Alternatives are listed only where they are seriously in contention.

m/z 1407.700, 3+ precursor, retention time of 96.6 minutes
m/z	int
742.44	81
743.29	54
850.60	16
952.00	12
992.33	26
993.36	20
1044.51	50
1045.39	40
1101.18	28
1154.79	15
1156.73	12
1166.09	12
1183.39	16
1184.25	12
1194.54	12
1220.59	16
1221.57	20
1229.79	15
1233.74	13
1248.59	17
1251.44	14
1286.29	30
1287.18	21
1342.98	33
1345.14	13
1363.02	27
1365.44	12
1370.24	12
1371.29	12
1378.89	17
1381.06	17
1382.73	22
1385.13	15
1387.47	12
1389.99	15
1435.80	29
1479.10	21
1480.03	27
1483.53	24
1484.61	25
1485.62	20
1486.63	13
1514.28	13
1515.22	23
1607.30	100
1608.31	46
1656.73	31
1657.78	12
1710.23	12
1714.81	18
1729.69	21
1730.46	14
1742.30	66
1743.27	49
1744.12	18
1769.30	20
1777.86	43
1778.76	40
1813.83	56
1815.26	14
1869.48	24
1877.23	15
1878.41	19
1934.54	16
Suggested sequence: QNLLQAAGNVGQASGELLQQIGESDTDPH(cam)FQDVLMQLAK - 0.30; else QNLLQAAGNVGQASGELLQQIGESDTDPHFQD(cam)VLMQLAK - 0.05; else another sequence or form - 0.65
Positional isomers that this scan does not fully resolve.
Fragment annotation (first sequence): 742.44 (y12(2+)); 850.60 (y14(2+)); 1044.51 (y18(2+)); 1101.18 (y19(2+)); 1194.54 (b12); 1248.59 (b13-17); 1479.10 (y26(2+)); 1483.53 (y12); 1484.61 (y12 M+1); 1514.28 (y27(2+)); 1515.22 (b29(2+)); 1656.73 (y30(2+)); 1710.23 (b32(2+)); 1742.30 (y32(2+)); 1777.86 (y33(2+)); 1877.23 (y35(2+))

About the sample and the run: Protease for the digest: trypsin. Peptide fragmentation: CID. Fragment tolerance: 0.5 m/z.